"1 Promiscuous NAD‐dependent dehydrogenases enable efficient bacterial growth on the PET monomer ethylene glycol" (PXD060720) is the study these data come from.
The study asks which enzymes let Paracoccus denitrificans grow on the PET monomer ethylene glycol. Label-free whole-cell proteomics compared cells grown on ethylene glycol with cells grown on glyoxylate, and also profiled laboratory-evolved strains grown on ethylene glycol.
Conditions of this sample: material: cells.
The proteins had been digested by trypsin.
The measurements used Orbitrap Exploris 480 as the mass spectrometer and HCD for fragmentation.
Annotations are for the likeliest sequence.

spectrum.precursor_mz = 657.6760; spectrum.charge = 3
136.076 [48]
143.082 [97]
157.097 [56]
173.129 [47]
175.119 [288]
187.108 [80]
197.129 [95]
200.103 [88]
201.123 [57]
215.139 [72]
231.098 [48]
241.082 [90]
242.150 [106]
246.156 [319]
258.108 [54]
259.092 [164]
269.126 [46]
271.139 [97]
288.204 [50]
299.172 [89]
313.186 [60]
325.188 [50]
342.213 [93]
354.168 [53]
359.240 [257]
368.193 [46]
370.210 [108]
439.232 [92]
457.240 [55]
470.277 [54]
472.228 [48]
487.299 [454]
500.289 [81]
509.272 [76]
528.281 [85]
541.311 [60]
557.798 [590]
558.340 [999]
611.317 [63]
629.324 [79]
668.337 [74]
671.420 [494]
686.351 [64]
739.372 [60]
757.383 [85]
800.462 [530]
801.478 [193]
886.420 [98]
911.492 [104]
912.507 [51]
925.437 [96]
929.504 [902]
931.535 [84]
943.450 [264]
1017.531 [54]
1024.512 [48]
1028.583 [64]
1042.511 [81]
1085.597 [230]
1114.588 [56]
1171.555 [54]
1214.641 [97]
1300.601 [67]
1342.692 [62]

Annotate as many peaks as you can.
143.082 b2; 157.097 internal VG; 175.119 y1; 200.103 internal AQ; 231.098 internal EE-CO; 241.082 internal EE-H2O; 242.150 b3; 246.156 y2; 258.108 internal GAE; 259.092 internal EE; 299.172 b4; 313.186 internal LAQ; 342.213 y3-NH3; 359.240 y3; 370.210 b5; 439.232 b6-H2O; 457.240 b6; 470.277 y4-NH3; 487.299 y4; 528.281 b7; 541.311 y5-NH3; 558.340 y5; 611.317 b8-H2O; 629.324 b8; 668.337 b9-H2O; 671.420 y6; 686.351 b9; 739.372 b10-H2O; 757.383 b10; 800.462 y7; 886.420 b11; 911.492 y8-H2O; 925.437 b12-H2O; 929.504 y8; 943.450 b12; 1024.512 b13-H2O; 1028.583 y9; 1042.511 b13; 1085.597 y10; 1171.555 b14; 1214.641 y11; 1300.601 b15; 1342.692 y13

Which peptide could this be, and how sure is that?
AAVGASATGAEGVEELAQIAR (0.99)

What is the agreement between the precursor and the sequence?
Calculated m/z: 657.6762; error: -0.4 ppm.

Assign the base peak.
At m/z 558.340 the ion is y5, which denotes the last 5 residues (AQIAR), charge 1+.

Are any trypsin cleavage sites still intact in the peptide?
Zero missed sites.